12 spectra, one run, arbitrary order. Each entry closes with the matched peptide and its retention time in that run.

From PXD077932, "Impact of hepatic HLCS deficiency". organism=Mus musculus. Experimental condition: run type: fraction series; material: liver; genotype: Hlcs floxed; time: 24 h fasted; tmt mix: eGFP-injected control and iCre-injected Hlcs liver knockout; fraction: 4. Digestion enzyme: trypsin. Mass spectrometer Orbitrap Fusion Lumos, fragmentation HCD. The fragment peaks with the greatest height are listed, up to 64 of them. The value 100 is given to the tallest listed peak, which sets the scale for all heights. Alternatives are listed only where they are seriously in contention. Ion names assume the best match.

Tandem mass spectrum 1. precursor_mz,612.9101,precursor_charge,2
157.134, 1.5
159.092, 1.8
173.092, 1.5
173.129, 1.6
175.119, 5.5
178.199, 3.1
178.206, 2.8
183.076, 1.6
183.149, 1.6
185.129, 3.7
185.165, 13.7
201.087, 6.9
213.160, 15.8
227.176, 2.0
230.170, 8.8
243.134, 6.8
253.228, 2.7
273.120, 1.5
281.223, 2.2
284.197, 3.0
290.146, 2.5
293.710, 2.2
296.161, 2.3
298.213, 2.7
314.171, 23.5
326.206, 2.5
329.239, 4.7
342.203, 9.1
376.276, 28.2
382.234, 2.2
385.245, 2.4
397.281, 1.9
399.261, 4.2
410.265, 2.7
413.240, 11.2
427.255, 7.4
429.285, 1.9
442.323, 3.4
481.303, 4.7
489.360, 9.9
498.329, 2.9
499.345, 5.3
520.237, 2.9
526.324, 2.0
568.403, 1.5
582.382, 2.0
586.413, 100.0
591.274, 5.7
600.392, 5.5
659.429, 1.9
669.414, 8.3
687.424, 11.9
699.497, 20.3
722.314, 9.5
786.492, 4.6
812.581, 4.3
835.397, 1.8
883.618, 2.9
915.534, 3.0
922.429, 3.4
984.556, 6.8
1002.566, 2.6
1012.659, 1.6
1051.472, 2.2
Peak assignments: [(376.276, "y1 +K(tmt)"), (489.360, "y2 +L"), (586.413, "y3 +P"), (699.497, "y4 +L"), (812.581, "y5 +L"), (883.618, "y6 +A"), (1012.659, "y7 +E"), (213.160, "b2 +VL"), (342.203, "b3 +E"), (413.240, "b4 +A"), (526.324, "b5 +L"), (568.403, "y3-18"), (185.165, "a2"), (385.245, "a4"), (498.329, "a5"), (157.134, "AL-28 internal"), (173.092, "EA-28 internal"), (183.076, "EA-18 internal"), (185.129, "AL internal"), (201.087, "EA internal"), (227.176, "LL internal"), (243.134, "LE internal"), (296.161, "LEA-18 internal"), (298.213, "ALL internal"), (314.171, "LEA internal"), (427.255, "LEAL internal"), (230.170, "cleaved tag")]
Match: VLEALLPLK(tmt)
P(correct): 99%
Retention time: 64.7 min

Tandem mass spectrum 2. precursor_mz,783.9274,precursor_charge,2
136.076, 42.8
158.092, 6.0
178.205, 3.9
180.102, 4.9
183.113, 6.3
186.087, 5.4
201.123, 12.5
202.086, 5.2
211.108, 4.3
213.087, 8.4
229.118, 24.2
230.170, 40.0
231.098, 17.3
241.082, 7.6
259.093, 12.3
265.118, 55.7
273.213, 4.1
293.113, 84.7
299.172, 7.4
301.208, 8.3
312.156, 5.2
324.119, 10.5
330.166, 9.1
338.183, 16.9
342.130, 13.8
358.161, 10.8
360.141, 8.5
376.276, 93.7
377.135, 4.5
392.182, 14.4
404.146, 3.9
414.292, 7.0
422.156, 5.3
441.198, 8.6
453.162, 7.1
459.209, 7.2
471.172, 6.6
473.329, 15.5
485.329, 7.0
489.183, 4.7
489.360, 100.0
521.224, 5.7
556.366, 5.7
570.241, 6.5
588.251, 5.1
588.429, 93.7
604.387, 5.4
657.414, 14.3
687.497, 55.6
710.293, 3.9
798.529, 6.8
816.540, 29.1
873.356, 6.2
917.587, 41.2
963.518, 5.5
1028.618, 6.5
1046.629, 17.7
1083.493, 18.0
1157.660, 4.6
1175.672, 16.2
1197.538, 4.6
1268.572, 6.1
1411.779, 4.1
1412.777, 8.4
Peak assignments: [(376.276, "y1 +K(tmt)"), (489.360, "y2 +I"), (588.429, "y3 +V"), (687.497, "y4 +V"), (816.540, "y5 +E"), (917.587, "y6 +T"), (1046.629, "y7 +E"), (1175.672, "y8 +E"), (293.113, "b2 +YE"), (392.182, "b3 +V"), (521.224, "b4 +E"), (798.529, "y5-18"), (1028.618, "y7-18"), (1157.660, "y8-18"), (265.118, "a2"), (201.123, "EV-28 internal"), (211.108, "EV-18 internal"), (213.087, "ET-18 internal"), (229.118, "EV internal"), (231.098, "ET internal"), (241.082, "EE-18 internal"), (259.093, "EE internal"), (312.156, "TEV-18 internal"), (330.166, "TEV internal"), (342.130, "EET-18 internal"), (358.161, "EVE internal"), (360.141, "EET internal"), (459.209, "VEET internal"), (489.183, "EETE internal"), (136.076, "Y immonium"), (230.170, "cleaved tag")]
Match: YEVEETEVVIK(tmt)
P(correct): 99%
Retention time: 53.2 min

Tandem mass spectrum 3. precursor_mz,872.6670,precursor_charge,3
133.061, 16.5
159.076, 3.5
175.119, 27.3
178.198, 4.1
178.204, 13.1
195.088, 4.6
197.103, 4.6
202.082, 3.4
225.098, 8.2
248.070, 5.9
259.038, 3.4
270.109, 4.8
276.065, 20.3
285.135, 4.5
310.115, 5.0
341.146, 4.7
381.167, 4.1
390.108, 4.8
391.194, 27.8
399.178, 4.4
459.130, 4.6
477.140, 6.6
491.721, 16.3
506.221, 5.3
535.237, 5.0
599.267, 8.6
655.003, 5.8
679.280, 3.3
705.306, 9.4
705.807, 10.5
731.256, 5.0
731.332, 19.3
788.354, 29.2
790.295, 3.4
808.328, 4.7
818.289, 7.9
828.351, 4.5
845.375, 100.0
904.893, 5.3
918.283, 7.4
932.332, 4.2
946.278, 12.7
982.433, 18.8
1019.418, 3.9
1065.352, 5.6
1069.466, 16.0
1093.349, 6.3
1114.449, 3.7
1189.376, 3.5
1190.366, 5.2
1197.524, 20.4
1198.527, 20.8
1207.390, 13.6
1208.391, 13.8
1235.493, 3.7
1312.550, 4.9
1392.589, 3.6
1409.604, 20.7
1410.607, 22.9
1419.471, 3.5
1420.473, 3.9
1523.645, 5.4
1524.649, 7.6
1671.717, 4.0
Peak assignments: [(175.119, "y1 +R"), (391.194, "y3 +TD"), (506.221, "y4 +D"), (731.332, "y6 +PQ"), (788.354, "y7 +G"), (845.375, "y8 +G"), (982.433, "y9 +H"), (491.721, "y9^2"), (1069.466, "y10 +S"), (535.237, "y10^2"), (1197.524, "y12 +GA"), (599.267, "y12^2"), (1312.550, "y13 +D"), (1409.604, "y14 +P"), (705.306, "y14^2"), (1523.645, "y15 +N"), (276.065, "b2 +DC(cam)"), (390.108, "b3 +N"), (477.140, "b4 +S"), (946.278, "b8"), (1093.349, "b9 +F"), (1207.390, "b10 +N"), (1419.471, "b12 +PD"), (828.351, "y8-17"), (1392.589, "y14-17"), (459.130, "b4-18"), (1189.376, "b10-18"), (1190.366, "b10-17"), (248.070, "a2"), (918.283, "a8"), (1065.352, "a9"), (159.076, "AS internal"), (195.088, "HG internal"), (197.103, "SH-28 internal"), (202.082, "NS internal"), (225.098, "SH internal"), (270.109, "PDG internal"), (285.135, "HF internal"), (310.115, "GDH internal"), (341.146, "PQD internal"), (399.178, "HFN internal"), (705.807, "y14^2 M+1"), (1198.527, "y12 M+1"), (1208.391, "b10 M+1"), (1410.607, "y14 M+1"), (1420.473, "b12 M+1"), (1524.649, "y15 M+1")]
Match: DC(cam)NSC(cam)GDHFNPDGASHGGPQDTDR
P(correct): 99%
Retention time: 22.5 min

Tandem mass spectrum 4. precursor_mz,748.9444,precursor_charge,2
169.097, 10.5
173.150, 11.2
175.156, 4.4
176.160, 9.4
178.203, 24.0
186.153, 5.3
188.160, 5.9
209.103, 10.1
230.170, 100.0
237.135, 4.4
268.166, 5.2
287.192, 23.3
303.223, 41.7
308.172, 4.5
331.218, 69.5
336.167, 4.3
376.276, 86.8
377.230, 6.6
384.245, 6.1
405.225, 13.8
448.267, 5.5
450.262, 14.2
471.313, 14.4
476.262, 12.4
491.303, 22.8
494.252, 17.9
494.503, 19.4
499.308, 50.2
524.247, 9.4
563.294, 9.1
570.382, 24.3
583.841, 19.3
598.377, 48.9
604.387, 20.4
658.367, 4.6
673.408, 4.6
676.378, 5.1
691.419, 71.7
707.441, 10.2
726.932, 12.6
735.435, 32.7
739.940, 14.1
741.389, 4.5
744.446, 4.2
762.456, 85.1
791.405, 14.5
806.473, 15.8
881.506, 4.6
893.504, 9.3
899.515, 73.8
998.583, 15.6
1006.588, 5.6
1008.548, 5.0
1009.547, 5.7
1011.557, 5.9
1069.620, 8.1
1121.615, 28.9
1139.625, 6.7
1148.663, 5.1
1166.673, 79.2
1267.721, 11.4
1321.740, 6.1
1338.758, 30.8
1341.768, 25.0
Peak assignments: [(376.276, "y1 +K(tmt)"), (491.303, "y2 +D"), (604.387, "y3 +L"), (691.419, "y4 +S"), (762.456, "y5 +A"), (899.515, "y6 +H"), (450.262, "y6^2"), (998.583, "y7 +V"), (1069.620, "y8 +A"), (1166.673, "y9 +P"), (583.841, "y9^2"), (331.218, "b1 +(tmt)-T"), (499.308, "b3 +PA"), (598.377, "b4 +V"), (735.435, "b5 +H"), (806.473, "b6 +A"), (893.504, "b7 +S"), (1006.588, "b8 +L"), (1121.615, "b9 +D"), (673.408, "y4-18"), (744.446, "y5-18"), (881.506, "y6-18"), (1148.663, "y9-18"), (303.223, "a1"), (471.313, "a3"), (570.382, "a4"), (707.441, "a5"), (739.940, "p-18^2"), (169.097, "PA internal"), (209.103, "HA internal"), (237.135, "VH internal"), (268.166, "PAV internal"), (308.172, "AVH internal"), (405.225, "PAVH internal"), (476.262, "PAVHA internal"), (563.294, "PAVHAS internal"), (230.170, "cleaved tag")]
Match: (tmt)-TPAVHASLDK(tmt)
P(correct): 99%
Retention time: 35.3 min

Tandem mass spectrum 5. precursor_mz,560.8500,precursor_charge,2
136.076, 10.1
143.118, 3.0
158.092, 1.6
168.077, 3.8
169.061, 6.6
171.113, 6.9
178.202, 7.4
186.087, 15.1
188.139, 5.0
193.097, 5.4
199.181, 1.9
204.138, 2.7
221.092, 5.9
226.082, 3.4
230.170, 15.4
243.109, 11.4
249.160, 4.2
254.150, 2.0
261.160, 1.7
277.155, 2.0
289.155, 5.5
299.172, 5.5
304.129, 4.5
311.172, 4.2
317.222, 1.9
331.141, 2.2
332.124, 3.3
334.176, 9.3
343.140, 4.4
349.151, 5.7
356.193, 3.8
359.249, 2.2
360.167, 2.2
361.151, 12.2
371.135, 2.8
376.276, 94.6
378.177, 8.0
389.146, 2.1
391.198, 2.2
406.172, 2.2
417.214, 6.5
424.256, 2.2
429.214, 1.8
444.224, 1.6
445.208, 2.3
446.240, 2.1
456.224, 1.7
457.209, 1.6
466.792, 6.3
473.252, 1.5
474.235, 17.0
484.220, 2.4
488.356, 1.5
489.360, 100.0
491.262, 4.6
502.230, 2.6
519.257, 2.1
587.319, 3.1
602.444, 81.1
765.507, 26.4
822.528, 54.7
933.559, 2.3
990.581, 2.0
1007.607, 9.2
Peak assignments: [(376.276, "y1 +K(tmt)"), (489.360, "y2 +I"), (602.444, "y3 +L"), (765.507, "y4 +Y"), (822.528, "y5 +G"), (1007.607, "y7 +GQ"), (171.113, "b2 +IG"), (299.172, "b3 +Q"), (356.193, "b4 +G"), (519.257, "b5 +Y"), (359.249, "y1-17"), (933.559, "y6-17"), (990.581, "y7-17"), (502.230, "b5-17"), (143.118, "a2"), (491.262, "a5"), (158.092, "GQ-28 internal"), (186.087, "GQ internal"), (193.097, "GY-28 internal"), (221.092, "GY internal"), (243.109, "GQG internal"), (249.160, "YL-28 internal"), (277.155, "YL internal"), (334.176, "GYL internal"), (349.151, "QGY internal"), (406.172, "GQGY internal"), (136.076, "Y immonium"), (230.170, "cleaved tag")]
Match: IGQGYLIK(tmt)
P(correct): 99%
Retention time: 47.8 min

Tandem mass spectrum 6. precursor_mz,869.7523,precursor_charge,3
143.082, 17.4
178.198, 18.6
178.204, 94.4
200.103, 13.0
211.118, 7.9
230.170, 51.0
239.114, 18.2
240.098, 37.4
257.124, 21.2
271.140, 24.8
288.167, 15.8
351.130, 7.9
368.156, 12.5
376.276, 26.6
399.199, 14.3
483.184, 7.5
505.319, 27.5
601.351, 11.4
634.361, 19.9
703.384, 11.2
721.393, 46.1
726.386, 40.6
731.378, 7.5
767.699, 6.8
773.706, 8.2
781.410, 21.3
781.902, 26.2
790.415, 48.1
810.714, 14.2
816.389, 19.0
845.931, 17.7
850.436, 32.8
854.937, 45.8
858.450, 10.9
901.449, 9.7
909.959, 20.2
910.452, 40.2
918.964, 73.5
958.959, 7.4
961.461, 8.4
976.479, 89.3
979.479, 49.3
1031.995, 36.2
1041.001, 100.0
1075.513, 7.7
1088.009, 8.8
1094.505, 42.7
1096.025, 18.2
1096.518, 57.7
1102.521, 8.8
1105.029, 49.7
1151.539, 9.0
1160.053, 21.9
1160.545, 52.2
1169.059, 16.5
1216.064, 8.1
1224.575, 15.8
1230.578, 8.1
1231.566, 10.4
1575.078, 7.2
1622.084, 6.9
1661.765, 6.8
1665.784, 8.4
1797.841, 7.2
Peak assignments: [(376.276, "y1 +K(tmt)"), (505.319, "y2 +E"), (634.361, "y3 +E"), (721.393, "y4 +S"), (850.436, "y5 +E"), (979.479, "y6 +E"), (1094.505, "y7 +D"), (726.386, "y8^2 +K(tmt)"), (790.415, "y9^2 +Q"), (854.937, "y10^2 +E"), (918.964, "y11^2 +Q"), (976.479, "y12^2 +D"), (1041.001, "y13^2 +E"), (1105.029, "y14^2 +Q"), (1169.059, "y15^2 +Q"), (143.082, "b2 +AA"), (271.140, "b3 +Q"), (399.199, "b4 +Q"), (703.384, "y4-18"), (961.461, "y6-18"), (781.410, "y9-18^2"), (781.902, "y9-17^2"), (845.931, "y10-18^2"), (909.959, "y11-18^2"), (910.452, "y11-17^2"), (1031.995, "y13-18^2"), (1096.025, "y14-18^2"), (1096.518, "y14-17^2"), (1160.053, "y15-18^2"), (1160.545, "y15-17^2"), (1224.575, "y16-17^2"), (200.103, "AQ internal"), (257.124, "QQ internal"), (601.351, "QK(tmt)D internal"), (731.378, "K(tmt)DEE internal"), (230.170, "cleaved tag")]
Match: AAQQQEDQEQK(tmt)DEESEEK(tmt)
P(correct): 99%
Retention time: 22.2 min

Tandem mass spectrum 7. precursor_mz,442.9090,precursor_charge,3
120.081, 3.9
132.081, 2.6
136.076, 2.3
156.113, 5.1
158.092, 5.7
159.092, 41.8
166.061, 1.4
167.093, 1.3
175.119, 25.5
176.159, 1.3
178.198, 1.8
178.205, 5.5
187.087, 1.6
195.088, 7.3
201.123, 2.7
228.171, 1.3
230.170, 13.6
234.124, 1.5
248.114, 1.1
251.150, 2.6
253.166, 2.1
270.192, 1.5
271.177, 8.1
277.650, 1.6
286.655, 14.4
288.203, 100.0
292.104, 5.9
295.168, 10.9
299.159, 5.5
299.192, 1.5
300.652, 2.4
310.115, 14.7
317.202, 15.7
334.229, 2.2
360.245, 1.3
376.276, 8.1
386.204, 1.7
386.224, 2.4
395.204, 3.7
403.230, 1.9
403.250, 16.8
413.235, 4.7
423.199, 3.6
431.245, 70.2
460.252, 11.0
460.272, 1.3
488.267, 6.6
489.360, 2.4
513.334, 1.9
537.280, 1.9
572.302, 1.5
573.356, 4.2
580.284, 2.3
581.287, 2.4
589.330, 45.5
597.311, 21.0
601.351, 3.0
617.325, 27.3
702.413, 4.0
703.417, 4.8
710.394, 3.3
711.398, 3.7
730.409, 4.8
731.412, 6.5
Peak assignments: [(175.119, "y1 +R"), (288.203, "y2 +I"), (403.230, "y3 +D"), (460.252, "y4 +G"), (597.311, "y5 +H"), (299.159, "y5^2"), (710.394, "y6 +L"), (317.202, "b1 +(tmt)-S"), (431.245, "b2 +N"), (617.325, "b3 +W"), (730.409, "b4 +L"), (158.092, "y1-17"), (270.192, "y2-18"), (271.177, "y2-17"), (386.204, "y3-17"), (580.284, "y5-17"), (413.235, "b2-18"), (403.250, "a2"), (589.330, "a3"), (702.413, "a4"), (167.093, "HG-28 internal"), (195.088, "HG internal"), (251.150, "LH internal"), (310.115, "HGD internal"), (423.199, "LHGD internal"), (159.092, "W immonium"), (230.170, "cleaved tag")]
Match: (tmt)-SNWLHGDIR
P(correct): 99%
Retention time: 45.6 min

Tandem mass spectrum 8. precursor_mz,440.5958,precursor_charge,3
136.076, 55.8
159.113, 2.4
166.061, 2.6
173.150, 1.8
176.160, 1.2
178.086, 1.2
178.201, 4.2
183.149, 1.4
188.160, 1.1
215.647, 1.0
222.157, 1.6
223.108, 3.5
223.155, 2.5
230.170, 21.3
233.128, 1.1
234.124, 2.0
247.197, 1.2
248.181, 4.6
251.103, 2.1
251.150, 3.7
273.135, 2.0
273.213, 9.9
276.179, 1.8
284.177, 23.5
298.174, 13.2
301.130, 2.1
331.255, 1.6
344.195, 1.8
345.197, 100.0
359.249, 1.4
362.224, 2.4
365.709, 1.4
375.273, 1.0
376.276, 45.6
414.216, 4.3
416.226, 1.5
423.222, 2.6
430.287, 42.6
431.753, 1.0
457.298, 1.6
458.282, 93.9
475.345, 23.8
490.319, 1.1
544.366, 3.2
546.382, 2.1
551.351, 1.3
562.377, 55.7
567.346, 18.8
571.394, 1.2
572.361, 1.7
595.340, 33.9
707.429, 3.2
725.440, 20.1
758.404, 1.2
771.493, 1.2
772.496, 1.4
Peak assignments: [(376.276, "y1 +K(tmt)"), (475.345, "y2 +V"), (562.377, "y3 +S"), (725.440, "y4 +Y"), (431.753, "y5^2 +H"), (345.197, "b1 +(tmt)-D"), (458.282, "b2 +I"), (595.340, "b3 +H"), (298.174, "b3^2"), (758.404, "b4 +Y"), (423.222, "b5^2 +S"), (359.249, "y1-17"), (544.366, "y3-18"), (707.429, "y4-18"), (414.216, "b5-18^2"), (430.287, "a2"), (567.346, "a3"), (223.108, "YS-28 internal"), (223.155, "IH-28 internal"), (251.103, "YS internal"), (251.150, "IH internal"), (273.135, "HY-28 internal"), (301.130, "HY internal"), (136.076, "Y immonium"), (230.170, "cleaved tag")]
Match: (tmt)-DIHYSVK(tmt)
P(correct): 99%
Retention time: 38.1 min

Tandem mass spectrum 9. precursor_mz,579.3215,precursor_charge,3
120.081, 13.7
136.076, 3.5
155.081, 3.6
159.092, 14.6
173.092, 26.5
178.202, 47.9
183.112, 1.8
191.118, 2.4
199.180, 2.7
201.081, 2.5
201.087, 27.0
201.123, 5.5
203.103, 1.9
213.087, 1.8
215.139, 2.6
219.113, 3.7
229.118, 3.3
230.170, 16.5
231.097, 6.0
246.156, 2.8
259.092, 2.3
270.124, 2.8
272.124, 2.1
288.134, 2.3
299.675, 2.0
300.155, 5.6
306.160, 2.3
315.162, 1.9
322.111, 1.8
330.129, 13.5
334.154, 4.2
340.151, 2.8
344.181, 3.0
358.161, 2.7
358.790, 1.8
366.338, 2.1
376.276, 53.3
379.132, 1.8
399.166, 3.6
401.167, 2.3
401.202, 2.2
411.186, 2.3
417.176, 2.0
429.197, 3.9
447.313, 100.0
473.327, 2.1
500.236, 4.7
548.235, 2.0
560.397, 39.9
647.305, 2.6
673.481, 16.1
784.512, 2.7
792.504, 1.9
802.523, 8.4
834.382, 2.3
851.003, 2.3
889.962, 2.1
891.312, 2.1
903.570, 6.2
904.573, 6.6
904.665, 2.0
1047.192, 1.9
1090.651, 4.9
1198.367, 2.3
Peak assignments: [(376.276, "y1 +K(tmt)"), (447.313, "y2 +A"), (560.397, "y3 +L"), (673.481, "y4 +L"), (802.523, "y5 +E"), (903.570, "y6 +T"), (201.087, "b2 +AE"), (330.129, "b3 +E"), (429.197, "b4 +V"), (500.236, "b5 +A"), (647.305, "b6 +F"), (784.512, "y5-18"), (411.186, "b4-18"), (173.092, "a2"), (401.202, "a4"), (191.118, "AF-28 internal"), (201.123, "EV-28 internal"), (203.103, "TE-28 internal"), (213.087, "TE-18 internal"), (219.113, "AF internal"), (229.118, "EV internal"), (231.097, "TE internal"), (259.092, "EE internal"), (270.124, "WT-18 internal"), (288.134, "WT internal"), (300.155, "EVA internal"), (306.160, "FW-28 internal"), (334.154, "FW internal"), (340.151, "EEV-18 internal"), (344.181, "TEL internal"), (358.161, "EEV internal"), (399.166, "WTE-18 internal"), (417.176, "WTE internal"), (120.081, "F immonium"), (159.092, "W immonium"), (230.170, "cleaved tag"), (904.573, "y6 M+1")]
Match: AEEVAFWTELLAK(tmt)
P(correct): 99%
Retention time: 76.5 min

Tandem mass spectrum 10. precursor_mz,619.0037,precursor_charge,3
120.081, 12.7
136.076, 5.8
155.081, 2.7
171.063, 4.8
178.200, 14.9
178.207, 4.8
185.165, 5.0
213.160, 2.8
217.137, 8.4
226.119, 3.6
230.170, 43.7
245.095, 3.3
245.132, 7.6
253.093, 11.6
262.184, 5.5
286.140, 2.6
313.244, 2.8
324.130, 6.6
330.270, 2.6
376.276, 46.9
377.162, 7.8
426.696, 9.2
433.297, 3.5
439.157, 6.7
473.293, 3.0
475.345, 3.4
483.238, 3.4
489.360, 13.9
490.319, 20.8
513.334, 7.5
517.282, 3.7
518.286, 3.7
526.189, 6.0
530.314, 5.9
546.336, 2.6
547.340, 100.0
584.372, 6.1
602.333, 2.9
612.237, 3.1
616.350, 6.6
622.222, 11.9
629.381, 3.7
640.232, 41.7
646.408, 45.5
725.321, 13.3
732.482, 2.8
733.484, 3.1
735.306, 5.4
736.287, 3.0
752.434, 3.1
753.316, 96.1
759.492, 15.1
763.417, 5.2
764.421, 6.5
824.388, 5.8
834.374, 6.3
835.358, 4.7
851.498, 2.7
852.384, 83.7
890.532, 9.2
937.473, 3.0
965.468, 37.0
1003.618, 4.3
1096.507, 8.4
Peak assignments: [(376.276, "y1 +K(tmt)"), (490.319, "y2 +N"), (547.340, "y3 +G"), (646.408, "y4 +V"), (759.492, "y5 +L"), (890.532, "y6 +M"), (1003.618, "y7 +I"), (253.093, "b2 +DH"), (324.130, "b3 +A"), (439.157, "b4 +D"), (526.189, "b5 +S"), (640.232, "b6 +N"), (753.316, "b7 +I"), (377.162, "b7^2"), (852.384, "b8 +V"), (426.696, "b8^2"), (965.468, "b9 +I"), (483.238, "b9^2"), (1096.507, "b10 +M"), (473.293, "y2-17"), (530.314, "y3-17"), (629.381, "y4-17"), (622.222, "b6-18"), (735.306, "b7-18"), (736.287, "b7-17"), (834.374, "b8-18"), (835.358, "b8-17"), (612.237, "a6"), (725.321, "a7"), (824.388, "a8"), (937.473, "a9"), (185.165, "IV-28 internal"), (213.160, "IV internal"), (217.137, "IM-28 internal"), (245.132, "IM internal"), (230.170, "cleaved tag")]
Match: DHADSNIVIMLVGNK(tmt)
P(correct): 99%
Retention time: 66.8 min

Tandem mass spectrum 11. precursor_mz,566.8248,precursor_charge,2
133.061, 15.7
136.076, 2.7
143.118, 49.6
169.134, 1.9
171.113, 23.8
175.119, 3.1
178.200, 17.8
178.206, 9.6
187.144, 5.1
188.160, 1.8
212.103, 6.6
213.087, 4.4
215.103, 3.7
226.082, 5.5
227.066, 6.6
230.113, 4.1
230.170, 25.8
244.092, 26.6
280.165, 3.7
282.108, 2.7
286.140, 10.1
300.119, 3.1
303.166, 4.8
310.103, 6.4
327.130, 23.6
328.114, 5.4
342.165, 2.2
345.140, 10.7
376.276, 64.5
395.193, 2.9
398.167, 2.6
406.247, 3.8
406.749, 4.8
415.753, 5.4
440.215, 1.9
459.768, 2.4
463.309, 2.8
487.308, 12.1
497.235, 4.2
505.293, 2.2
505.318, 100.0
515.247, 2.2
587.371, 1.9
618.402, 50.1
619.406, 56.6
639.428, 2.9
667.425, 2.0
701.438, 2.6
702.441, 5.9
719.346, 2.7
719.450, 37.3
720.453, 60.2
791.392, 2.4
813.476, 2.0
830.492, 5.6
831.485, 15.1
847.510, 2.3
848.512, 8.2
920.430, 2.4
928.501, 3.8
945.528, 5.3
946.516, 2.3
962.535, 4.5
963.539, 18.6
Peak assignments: [(376.276, "y1 +K(tmt)"), (505.318, "y2 +E"), (618.402, "y3 +I"), (719.450, "y4 +T"), (847.510, "y5 +Q"), (962.535, "y6 +D"), (171.113, "b2 +AV"), (286.140, "b3 +D"), (515.247, "b5 +QT"), (487.308, "y2-18"), (701.438, "y4-18"), (497.235, "b5-18"), (143.118, "a2"), (212.103, "QT-18 internal"), (215.103, "VD internal"), (230.113, "QT internal"), (244.092, "DQ internal"), (327.130, "DQT-18 internal"), (345.140, "DQT internal"), (230.170, "cleaved tag")]
Match: AVDQTIEK(tmt)
P(correct): 99%
Retention time: 26.8 min

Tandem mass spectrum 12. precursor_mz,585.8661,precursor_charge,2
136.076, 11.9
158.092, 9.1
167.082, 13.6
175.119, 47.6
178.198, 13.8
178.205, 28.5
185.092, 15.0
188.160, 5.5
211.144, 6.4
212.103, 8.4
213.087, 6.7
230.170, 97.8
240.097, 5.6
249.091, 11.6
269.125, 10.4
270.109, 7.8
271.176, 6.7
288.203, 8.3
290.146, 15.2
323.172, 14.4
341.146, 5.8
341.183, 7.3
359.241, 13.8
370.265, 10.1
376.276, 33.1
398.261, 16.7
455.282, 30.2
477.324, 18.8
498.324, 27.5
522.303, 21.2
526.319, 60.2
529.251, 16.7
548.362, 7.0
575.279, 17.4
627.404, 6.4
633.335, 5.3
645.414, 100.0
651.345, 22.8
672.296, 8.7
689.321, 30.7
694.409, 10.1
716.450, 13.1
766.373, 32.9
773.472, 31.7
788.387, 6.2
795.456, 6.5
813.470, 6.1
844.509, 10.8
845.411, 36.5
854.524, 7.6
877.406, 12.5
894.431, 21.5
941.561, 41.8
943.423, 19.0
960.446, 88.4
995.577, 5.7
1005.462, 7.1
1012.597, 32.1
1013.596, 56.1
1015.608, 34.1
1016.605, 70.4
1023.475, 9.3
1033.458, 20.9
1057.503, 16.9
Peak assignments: [(376.276, "y1 +K(tmt)"), (477.324, "y2 +T"), (548.362, "y3 +A"), (645.414, "y4 +P"), (716.450, "y5 +A"), (773.472, "y6 +G"), (844.509, "y7 +A"), (398.261, "b2 +(tmt)-PA"), (455.282, "b3 +G"), (526.319, "b4 +A"), (694.409, "b6 +PA"), (795.456, "b7 +T"), (627.404, "y4-18"), (370.265, "a2"), (498.324, "a4"), (341.183, "APAT internal"), (230.170, "cleaved tag")]
Match: (tmt)-PAGAPATK(tmt)
P(correct): 99%
Retention time: 25.8 min